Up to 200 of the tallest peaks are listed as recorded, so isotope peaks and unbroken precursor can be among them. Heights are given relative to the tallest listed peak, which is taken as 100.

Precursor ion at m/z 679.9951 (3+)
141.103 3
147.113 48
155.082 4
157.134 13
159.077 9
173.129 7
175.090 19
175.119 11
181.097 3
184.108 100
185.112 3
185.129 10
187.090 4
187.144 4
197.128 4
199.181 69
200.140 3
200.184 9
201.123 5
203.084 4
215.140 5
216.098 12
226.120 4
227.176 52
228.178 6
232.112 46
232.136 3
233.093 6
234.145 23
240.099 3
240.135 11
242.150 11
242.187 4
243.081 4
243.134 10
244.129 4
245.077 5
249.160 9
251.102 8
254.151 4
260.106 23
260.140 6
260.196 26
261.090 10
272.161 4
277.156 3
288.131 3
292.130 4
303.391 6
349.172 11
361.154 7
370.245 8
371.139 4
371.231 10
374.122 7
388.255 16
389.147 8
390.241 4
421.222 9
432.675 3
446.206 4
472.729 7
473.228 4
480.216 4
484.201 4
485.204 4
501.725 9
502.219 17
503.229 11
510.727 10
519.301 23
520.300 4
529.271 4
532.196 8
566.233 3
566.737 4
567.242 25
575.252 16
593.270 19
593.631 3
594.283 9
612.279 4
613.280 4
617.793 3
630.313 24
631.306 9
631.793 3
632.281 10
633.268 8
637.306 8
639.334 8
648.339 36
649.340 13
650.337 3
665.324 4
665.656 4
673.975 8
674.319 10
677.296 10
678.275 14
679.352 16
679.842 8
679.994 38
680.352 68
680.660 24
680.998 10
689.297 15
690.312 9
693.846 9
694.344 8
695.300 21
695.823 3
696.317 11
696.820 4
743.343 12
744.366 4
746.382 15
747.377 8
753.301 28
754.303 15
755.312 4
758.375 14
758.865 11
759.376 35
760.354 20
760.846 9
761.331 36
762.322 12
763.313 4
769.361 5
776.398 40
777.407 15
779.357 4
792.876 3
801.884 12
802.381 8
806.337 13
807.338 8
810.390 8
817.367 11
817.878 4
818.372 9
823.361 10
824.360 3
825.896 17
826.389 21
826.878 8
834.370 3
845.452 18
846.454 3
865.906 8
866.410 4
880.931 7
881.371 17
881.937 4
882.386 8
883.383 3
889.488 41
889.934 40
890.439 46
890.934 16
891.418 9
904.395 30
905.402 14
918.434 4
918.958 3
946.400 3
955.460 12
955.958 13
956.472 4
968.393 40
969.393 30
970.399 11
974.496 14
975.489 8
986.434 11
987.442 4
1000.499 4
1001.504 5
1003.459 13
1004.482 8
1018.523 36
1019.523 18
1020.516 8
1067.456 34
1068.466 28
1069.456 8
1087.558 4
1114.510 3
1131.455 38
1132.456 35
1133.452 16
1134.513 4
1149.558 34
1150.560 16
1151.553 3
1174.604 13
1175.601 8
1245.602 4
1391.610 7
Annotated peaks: 147.113 y1, 232.112 a2, 242.187 y2-H2O, 260.106 b2, 260.196 y2, 370.245 y3-H2O, 371.139 internal-QEM-H2O, 371.231 y3-NH3, 374.122 internal-DEE, 388.255 y3, 389.147 internal-QEM, 501.725 b8-H2O^2, 502.219 b8-NH3^2, 503.229 b4, 510.727 b8^2, 519.301 y4, 520.300 y4 13C, 566.233 b9-H2O^2, 566.737 b9-NH3^2, 575.252 b9^2, 593.631 y14^3, 631.306 y5-NH3, 631.793 b10^2, 632.281 b5, 637.306 y15^3, 639.334 y10^2, 648.339 y5, 649.340 y5 13C, 674.319 prec-NH3^3, 679.994 prec^3, 695.823 b11^2, 758.375 y6-H2O, 759.376 y6-NH3, 760.354 b12^2, 776.398 y6, 777.407 y6 13C, 817.367 y13-NH3^2, 825.896 y13^2, 880.931 y14-H2O^2, 881.371 b14-NH3^2, 889.488 y7, 889.934 y14^2, 890.439 y14^2 13C, 890.934 y14^2 13C2, 955.460 y15^2, 955.958 y15^2 13C, 1000.499 y8-H2O, 1001.504 y8-NH3, 1018.523 y8, 1019.523 y8 13C, 1149.558 y9, 1150.560 y9 13C
Sequences that fit:
1. (+57.02)-AMKDEEKMELQEMQLK [0.40]
2. (+57.02)-AMKDEEKMEIQEMQLK [0.40]
3. AM(+57.02)KDEEKMELQEMQLK [0.05]
4. another sequence or form [0.15]
Observed mass: 2036.963 Da

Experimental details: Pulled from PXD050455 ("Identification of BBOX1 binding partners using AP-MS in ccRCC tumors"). Organism: Homo sapiens. Sample details: material: cell-derived xenograft tumor; extract: HA-agarose immunoprecipitate, tryptic digest. The digestion used trypsin. How were the spectra acquired? On Q Exactive HF, using HCD.